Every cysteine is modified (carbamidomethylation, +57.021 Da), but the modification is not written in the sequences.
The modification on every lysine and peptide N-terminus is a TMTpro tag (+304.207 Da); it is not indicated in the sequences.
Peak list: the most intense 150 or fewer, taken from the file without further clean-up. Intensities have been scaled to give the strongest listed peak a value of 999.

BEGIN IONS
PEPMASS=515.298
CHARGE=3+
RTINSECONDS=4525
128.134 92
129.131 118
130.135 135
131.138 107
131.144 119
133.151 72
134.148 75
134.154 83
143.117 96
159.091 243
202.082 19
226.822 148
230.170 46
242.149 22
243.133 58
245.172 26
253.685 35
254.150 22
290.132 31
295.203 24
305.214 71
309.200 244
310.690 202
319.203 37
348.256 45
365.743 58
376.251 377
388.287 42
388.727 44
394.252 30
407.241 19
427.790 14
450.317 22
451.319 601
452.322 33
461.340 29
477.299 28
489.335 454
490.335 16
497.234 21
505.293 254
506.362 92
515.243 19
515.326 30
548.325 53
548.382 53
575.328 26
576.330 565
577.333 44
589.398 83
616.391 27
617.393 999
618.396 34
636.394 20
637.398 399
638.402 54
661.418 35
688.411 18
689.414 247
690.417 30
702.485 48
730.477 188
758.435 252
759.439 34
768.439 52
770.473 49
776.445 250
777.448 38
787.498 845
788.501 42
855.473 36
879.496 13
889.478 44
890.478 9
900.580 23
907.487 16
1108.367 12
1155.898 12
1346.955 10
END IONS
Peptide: AEALSMWK
Chance of being right: 99%
Calculated mass: 1542.8725 Da | Intensity explained: 53% | Bond coverage: 7 of 7 | Organism: Bdellovibrio bacteriovorus | Neutral mass: 1542.872 Da
Assignments:
mz,ion
128.134,reporter
129.131,reporter
130.135,reporter
131.138,reporter
131.144,reporter
133.151,reporter
134.148,reporter
134.154,reporter
159.091,imm(W)
305.214,cleaved tag
310.690,y2-NH3++
319.203,y2++
348.256,a1+
376.251,b1+
451.319,y1+
452.322,y1+ 13C
477.299,a2+
505.293,b2+
576.330,b3+
577.333,b3+ 13C
637.398,y2+
638.402,y2+ 13C
661.418,a4+
689.414,b4+
690.417,b4+ 13C
758.435,b5-H2O+
759.439,b5-H2O+ 13C
768.439,y3+
776.445,b5+
777.448,b5+ 13C
855.473,y4+
879.496,a6+
889.478,b6-H2O+
890.478,b6-H2O+ 13C
907.487,b6+

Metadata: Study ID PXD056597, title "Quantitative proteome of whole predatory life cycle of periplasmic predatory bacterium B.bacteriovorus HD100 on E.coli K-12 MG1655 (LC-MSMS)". Sample species: Bdellovibrio bacteriovorus HD100. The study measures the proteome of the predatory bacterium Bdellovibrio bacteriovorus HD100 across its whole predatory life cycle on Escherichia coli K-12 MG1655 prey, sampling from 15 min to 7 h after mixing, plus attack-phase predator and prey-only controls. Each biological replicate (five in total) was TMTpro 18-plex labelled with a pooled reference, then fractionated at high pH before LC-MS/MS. Recorded for this sample: strain: HD100 and K-12 MG1655; material: cell pellet; genotype: wild type; medium: Ca/HEPES buffer. Digestion of the proteins employed trypsin. Acquisition was done on Orbitrap Fusion Lumos.